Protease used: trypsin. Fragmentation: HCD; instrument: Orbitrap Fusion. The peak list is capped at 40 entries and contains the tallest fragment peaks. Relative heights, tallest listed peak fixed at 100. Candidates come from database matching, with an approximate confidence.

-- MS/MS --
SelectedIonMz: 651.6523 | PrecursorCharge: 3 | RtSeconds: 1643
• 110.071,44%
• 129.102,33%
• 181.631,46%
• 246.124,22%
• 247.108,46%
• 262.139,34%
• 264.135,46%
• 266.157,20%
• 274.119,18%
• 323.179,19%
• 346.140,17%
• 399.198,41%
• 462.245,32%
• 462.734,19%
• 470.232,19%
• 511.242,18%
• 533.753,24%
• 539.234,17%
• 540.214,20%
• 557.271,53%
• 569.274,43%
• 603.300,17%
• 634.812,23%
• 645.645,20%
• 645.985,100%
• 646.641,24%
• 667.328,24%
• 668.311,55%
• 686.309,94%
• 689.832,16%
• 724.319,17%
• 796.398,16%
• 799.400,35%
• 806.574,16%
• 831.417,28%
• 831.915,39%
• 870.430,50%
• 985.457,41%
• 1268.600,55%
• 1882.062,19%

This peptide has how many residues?
The peptide is 18 residues long.

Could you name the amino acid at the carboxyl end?
Lysine, written K.

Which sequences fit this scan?
QYAGHKPSVDAIESAHDK [high, 99%]

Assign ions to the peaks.
p-NH3^3 at 645.985; y6 at 686.309; y12 at 1268.600; b6-NH3 at 668.311; y5 at 557.271; y8 at 870.430; a2 at 264.135; imm H at 110.071; b11-NH3^2 at 569.274; y3 at 399.198; y9 at 985.457; y16^2 13C at 831.915; y7 at 799.400; y2 at 262.139; y1-H2O at 129.102; y16^2 at 831.417; b10-NH3^2 at 533.753; b6-H2O at 667.328; y12^2 at 634.812; p-H2O^3 at 645.645; b5-NH3 at 540.214; y4 at 470.232; b2-H2O at 274.119; b3-NH3 at 346.140; b5-H2O at 539.234; b13-H2O^2 at 689.832

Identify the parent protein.
Protein CHAPERONE-LIKE PROTEIN OF POR1, chloroplastic (C24_LOCUS15357, A0A5S9XJR6), residues 203 to 220; it is shared, with other genes numbering 4.

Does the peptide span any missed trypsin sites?
None were missed.

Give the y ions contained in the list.
y2, y3, y4, y5, y6, y7, y8, y9, y12 and y16.